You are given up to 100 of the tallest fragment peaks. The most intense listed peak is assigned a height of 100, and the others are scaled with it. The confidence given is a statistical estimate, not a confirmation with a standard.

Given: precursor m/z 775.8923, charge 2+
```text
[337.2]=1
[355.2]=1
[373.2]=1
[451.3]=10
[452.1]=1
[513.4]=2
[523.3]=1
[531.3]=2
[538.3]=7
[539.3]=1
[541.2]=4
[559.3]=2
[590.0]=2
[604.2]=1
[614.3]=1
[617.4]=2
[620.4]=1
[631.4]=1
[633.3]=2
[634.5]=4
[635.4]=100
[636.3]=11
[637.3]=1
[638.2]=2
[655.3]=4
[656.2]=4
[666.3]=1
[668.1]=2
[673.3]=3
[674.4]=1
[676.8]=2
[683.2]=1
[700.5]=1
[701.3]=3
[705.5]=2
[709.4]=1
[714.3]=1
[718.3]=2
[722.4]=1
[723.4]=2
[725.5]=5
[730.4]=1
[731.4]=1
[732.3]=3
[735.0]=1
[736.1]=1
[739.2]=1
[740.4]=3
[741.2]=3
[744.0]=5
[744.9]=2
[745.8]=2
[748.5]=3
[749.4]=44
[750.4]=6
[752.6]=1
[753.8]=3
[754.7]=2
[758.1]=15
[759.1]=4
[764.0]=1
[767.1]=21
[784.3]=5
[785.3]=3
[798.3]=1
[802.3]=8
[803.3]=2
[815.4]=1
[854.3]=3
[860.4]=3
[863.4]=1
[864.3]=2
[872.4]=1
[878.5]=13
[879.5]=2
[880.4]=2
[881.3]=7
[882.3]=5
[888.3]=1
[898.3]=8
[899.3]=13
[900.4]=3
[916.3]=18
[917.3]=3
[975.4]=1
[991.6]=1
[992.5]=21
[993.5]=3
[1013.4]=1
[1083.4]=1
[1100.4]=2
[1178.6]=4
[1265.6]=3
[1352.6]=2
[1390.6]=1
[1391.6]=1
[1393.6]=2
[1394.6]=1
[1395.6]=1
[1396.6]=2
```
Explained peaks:
m/z 451.3: y(1) +K[TMTpro]
m/z 538.3: y(2) +S
m/z 635.4: y(3) +P
m/z 749.4: y(4) +N
m/z 878.5: y(5) +E
m/z 992.5: y(6) +N
m/z 1178.6: y(7) +W
m/z 1265.6: y(8) +S
m/z 633.3: y(8)²⁺
m/z 676.8: y(9)²⁺ +S
m/z 725.5: y(10)²⁺ +P
m/z 559.3: b(5)
m/z 673.3: b(6) +N
m/z 802.3: b(7) +E
m/z 916.3: b(8) +N
m/z 1100.4: b(10) +PS
m/z 617.4: y(3)-H2O
m/z 732.3: y(4)-NH3
m/z 860.4: y(5)-H2O
m/z 541.2: b(5)-H2O
m/z 655.3: b(6)-H2O
m/z 784.3: b(7)-H2O
m/z 898.3: b(8)-H2O
m/z 899.3: b(8)-NH3
m/z 531.3: a(5)
m/z 767.1: p-H2O²⁺
m/z 452.1: y(1)+i
m/z 539.3: y(2)+i
m/z 636.3: y(3)+i
m/z 674.4: b(6)+i
m/z 750.4: y(4)+i
m/z 803.3: b(7)+i
m/z 879.5: y(5)+i
m/z 900.4: b(8)-NH3+i
m/z 917.3: b(8)+i
m/z 993.5: y(6)+i
Matches:
1. TPSSWNENPSK[TMTpro] (confidence 99%)
Theoretical neutral mass: 1549.7697 Da; Precursor mass error: +0.2 ppm; Explained intensity: 71%; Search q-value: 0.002; Residues the ladder does not order: none

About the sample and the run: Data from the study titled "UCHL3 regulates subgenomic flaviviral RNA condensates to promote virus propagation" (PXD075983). Organism(s): Homo sapiens. Experimental condition: strain: HEK293; material: streptavidin pulldown of cell lysate; extract: biotinylated proteins (BASU proximity labelling, streptavidin enrichment); mixed conditions: ZIKV sfRNA-BoxB or control RNA motif, Zika virus or mock infection. Proteolytic enzyme: trypsin. Fragmentation by CID; spectra measured on Q Exactive HF. Fragment masses are of low resolution, good to about 0.5 m/z.